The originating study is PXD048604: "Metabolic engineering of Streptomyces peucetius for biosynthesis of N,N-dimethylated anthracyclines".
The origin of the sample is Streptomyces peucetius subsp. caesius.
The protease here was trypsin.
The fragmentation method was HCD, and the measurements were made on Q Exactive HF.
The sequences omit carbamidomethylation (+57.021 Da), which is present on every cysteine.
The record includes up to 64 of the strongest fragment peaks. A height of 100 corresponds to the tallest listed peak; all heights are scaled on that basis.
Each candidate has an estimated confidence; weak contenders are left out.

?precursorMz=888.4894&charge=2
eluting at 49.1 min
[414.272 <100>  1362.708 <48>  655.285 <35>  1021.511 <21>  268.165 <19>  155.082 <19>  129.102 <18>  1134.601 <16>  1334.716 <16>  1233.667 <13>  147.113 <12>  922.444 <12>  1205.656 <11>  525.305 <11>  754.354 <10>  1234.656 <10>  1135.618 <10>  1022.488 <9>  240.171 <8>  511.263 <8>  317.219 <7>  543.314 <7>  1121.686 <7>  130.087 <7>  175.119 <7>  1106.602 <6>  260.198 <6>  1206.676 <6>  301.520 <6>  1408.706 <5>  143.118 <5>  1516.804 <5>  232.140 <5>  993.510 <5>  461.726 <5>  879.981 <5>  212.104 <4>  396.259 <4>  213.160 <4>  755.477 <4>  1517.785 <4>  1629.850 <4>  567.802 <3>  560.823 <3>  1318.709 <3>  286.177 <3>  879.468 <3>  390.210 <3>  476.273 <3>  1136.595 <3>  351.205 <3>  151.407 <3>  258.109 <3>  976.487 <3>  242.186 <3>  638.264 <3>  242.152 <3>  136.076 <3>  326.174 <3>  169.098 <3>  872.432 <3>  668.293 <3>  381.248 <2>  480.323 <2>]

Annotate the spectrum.
147.113 is y1, 260.198 is y2, 317.219 is y3, 414.272 is y4, 543.314 is y5, 1121.686 is y11, 655.285 is b5, 754.354 is b6, 922.444 is b8, 461.726 is b8^2+, 1021.511 is b9, 511.263 is b9^2+, 1134.601 is b10, 567.802 is b10^2+, 1233.667 is b11, 1362.708 is b12, 129.102 is y1-18, 130.087 is y1-17, 242.186 is y2-18, 396.259 is y4-18, 525.305 is y5-18, 638.264 is b5-17, 1106.602 is a10, 1334.716 is a12, 879.981 is p-17^2+, 155.082 is internal PG, 169.098 is internal PA, 213.160 is internal VL, 268.165 is internal VPA, 326.174 is internal VEP, 381.248 is internal PAVL, 136.076 is immonium Y

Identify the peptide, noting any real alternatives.
RYYGDVPAVLVEPGIK [confident, 99%]